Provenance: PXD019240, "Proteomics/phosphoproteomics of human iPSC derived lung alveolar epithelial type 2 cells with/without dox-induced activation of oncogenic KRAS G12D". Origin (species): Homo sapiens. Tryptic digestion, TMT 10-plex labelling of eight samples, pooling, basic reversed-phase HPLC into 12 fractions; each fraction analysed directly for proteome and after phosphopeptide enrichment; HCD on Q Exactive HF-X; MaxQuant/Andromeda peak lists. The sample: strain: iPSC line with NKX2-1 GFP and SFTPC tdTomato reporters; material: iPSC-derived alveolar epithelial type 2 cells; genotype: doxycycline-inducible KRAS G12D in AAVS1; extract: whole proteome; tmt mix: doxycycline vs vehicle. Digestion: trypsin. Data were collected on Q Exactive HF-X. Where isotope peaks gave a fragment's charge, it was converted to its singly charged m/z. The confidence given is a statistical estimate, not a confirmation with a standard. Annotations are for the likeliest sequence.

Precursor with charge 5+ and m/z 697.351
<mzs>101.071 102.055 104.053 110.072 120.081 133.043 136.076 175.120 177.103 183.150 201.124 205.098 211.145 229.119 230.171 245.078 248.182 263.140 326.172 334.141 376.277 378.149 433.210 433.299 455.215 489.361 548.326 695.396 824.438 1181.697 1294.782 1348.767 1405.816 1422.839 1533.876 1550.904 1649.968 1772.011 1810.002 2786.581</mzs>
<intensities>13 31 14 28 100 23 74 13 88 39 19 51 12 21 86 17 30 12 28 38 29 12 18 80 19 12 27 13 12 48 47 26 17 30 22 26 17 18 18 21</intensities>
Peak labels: y1 (376.277), y2 (433.299), y3 (548.326), y4 (695.396), y5 (824.438), y6 (1181.697), y7 (1294.782), y8 (1422.839), y9 (1550.904), y10 (1649.968), y11 (1810.002), b2 (205.098), b3 (334.141), b4 (433.210), y8-NH3 (1405.816), y9-NH3 (1533.876), a2 (177.103), PI-CO internal (183.150), EV-CO internal (201.124), PI internal (211.145), EV internal (229.119), DE internal (245.078), VY internal (263.140), PID internal (326.172), EPID internal (455.215), imm Q (101.071), imm E (102.055), imm M (104.053), imm F (120.081), imm C(cam) (133.043), imm Y (136.076), cleaved tag (230.171)
Candidate peptides:
1. GFEVVYMTEPIDEYC[+57.0215]VQQLK[+229.1629]EFDGK[+229.1629] | secure
PTMs: carbamidomethylation on C15, a TMT 6/10/11-plex tag on K20 and a TMT 6/10/11-plex tag on K25
Chemical formula: C152[13C]8H242N32[15N]2O48S2
Monoisotopic mass: 3481.7191 Da
Bond coverage: 14 of 24
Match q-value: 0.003
Precursor neutral mass: 3481.719 Da
Residues whose order the peaks leave open: G1-F2, V5-Y14